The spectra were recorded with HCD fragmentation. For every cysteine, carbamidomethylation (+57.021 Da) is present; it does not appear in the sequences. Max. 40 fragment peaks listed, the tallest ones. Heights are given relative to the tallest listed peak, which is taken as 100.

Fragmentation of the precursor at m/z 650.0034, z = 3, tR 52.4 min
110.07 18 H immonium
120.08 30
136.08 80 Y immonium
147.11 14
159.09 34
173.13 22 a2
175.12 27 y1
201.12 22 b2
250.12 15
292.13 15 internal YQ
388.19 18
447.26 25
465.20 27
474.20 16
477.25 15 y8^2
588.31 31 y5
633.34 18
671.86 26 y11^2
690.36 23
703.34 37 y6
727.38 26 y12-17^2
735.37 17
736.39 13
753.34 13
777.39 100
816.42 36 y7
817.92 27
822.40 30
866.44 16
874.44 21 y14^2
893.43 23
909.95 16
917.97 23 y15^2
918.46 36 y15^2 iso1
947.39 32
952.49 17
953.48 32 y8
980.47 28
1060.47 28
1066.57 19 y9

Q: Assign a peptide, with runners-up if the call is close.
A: LSNYQYLLHLN[Deamidated]NLADR
Confidence in the match: 95%

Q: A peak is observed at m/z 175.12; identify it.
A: What appears at m/z 175.12 is y1, namely the last residue (R), charge 1+.

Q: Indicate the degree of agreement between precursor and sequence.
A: Compared with the calculated m/z (650.0023), the error amounts to +1.7 ppm.

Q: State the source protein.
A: Protein FAN (NSMAF, Q92636), residues 310 to 325.

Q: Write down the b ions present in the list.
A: b2.